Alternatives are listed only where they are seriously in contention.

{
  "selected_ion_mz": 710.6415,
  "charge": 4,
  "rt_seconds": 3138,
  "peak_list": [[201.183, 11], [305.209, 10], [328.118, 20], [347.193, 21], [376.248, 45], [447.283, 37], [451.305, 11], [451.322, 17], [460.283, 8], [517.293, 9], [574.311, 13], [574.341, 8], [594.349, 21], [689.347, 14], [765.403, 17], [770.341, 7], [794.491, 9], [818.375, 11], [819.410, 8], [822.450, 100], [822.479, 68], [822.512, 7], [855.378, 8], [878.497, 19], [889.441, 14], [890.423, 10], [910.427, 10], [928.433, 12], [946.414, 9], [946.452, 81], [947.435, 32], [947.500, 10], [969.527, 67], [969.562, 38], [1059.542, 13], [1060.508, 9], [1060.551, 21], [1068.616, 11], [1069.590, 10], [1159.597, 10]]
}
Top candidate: [iTRAQ8plex]-ELSMIILLPDDIEDESTGLK[iTRAQ8plex]
Confidence in the match: 0.60
Peak assignments: [(878.497, "b5"), (765.403, "b4"), (451.322, "y1")]

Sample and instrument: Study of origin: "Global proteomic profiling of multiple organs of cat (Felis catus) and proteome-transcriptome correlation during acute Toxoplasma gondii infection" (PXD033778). Source organism: Felis catus. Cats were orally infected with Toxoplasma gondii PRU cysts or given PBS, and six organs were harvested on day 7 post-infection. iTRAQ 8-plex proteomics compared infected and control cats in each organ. Experimental condition: time: 7 days post-infection. The proteins underwent trypsin digestion. The peptides were measured on TripleTOF 5600.